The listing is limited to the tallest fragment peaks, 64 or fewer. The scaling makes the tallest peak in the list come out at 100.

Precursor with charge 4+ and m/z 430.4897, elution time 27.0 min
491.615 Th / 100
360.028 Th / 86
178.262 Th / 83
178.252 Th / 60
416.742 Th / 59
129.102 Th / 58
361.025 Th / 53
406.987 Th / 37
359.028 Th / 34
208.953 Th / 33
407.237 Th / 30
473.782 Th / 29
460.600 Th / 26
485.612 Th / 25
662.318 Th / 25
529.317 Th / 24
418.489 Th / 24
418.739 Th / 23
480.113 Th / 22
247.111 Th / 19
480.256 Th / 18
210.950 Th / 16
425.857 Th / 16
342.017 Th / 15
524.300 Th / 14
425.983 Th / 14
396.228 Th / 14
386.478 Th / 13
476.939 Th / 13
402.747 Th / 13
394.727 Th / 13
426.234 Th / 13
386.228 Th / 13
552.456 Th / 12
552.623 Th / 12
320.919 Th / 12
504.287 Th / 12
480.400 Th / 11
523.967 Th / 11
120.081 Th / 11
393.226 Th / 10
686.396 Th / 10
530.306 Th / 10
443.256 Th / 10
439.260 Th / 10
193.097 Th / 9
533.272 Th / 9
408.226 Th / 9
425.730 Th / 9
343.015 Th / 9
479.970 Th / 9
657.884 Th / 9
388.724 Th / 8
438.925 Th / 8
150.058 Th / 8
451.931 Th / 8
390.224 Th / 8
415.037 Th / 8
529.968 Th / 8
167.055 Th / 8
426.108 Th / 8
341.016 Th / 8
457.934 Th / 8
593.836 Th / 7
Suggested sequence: GYRVRVTPKEKTGPM 0.90
Modified residues: none | Molecular formula: C75H127N23O21S | Theoretical neutral mass: 1717.9298 Da | Matched intensity: 27% | Cleavages seen: 6 of 14 | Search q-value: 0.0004 | Taxon: Homo sapiens | Neutral mass: 1717.930 Da | Stretches of unproven order: G1-T7, P8-K9, T12-G13
Matched peaks:
ion	m/z
y1	150.058
a2	193.097
y2	247.111
b10³⁺	396.228
b7-NH3²⁺	408.226
b7²⁺	416.742
precursor-H2O⁴⁺	425.983
precursor-NH3⁴⁺	426.234
b11³⁺	438.925
b11³⁺ M+1	439.260
b13³⁺	491.615
b14³⁺	523.967
b14³⁺ M+1	524.300
b9²⁺	529.317
y5	533.272
b10²⁺	593.836
b11²⁺	657.884
y6	662.318

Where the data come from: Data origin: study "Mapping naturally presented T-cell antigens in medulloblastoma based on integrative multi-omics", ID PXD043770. The sample was obtained from Homo sapiens. Recorded for this sample: material: brain tumor tissue; clinical group: medulloblastoma; extract: HLA class II immunoprecipitation (Tü39 and L243). These peptides were analyzed without prior protease digestion. Instrument used: Orbitrap Fusion Lumos. Fragmentation used: HCD.